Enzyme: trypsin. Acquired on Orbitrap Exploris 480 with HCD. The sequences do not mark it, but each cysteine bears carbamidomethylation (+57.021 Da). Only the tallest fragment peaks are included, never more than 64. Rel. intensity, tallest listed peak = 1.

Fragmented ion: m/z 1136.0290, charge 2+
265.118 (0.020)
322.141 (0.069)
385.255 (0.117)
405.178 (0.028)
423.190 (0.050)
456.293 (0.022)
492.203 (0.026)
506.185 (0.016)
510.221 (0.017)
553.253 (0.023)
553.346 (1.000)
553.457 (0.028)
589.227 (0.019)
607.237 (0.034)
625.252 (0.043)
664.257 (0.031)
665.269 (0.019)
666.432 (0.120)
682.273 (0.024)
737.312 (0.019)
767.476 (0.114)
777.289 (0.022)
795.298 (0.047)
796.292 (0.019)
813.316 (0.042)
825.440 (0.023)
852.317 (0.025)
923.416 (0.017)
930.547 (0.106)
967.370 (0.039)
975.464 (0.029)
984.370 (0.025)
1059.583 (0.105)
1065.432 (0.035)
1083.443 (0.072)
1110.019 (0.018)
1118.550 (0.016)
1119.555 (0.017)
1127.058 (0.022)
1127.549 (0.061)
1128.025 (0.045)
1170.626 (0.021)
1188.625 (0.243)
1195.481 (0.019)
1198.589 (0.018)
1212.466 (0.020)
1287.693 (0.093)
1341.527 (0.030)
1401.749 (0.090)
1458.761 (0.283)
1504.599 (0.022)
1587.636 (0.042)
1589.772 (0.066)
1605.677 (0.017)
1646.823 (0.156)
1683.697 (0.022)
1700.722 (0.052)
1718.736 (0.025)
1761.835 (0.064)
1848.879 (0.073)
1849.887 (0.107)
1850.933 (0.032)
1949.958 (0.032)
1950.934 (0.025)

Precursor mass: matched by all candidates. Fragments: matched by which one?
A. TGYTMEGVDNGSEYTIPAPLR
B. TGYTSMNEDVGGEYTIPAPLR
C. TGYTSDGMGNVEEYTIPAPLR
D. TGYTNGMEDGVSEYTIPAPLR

Best fit: C

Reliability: 99%
Ion assignments: y3 (385.255), y4 (456.293), y5 (553.346), y6 (666.432), y7 (767.476), y8 (930.547), y9 (1059.583), y10 (1188.625), y11 (1287.693), y12 (1401.749), y13 (1458.761), y14 (1589.772), y15 (1646.823), y16 (1761.835), y17 (1848.879), y18 (1949.958), y18^2 (975.464), b3 (322.141), b4 (423.190), b5 (510.221), b6 (625.252), b7 (682.273), b8 (813.316), b10 (984.370), b11 (1083.443), b12 (1212.466), b13 (1341.527), b14 (1504.599), b16 (1718.736), y10-18 (1170.626), b4-18 (405.178), b5-18 (492.203), b6-18 (607.237), b7-18 (664.257), b8-18 (795.298), b9-18 (852.317), b11-18 (1065.432), b12-17 (1195.481), b15-18 (1587.636), b16-18 (1700.722), int(YT) (265.118), y17 M+1 (1849.887)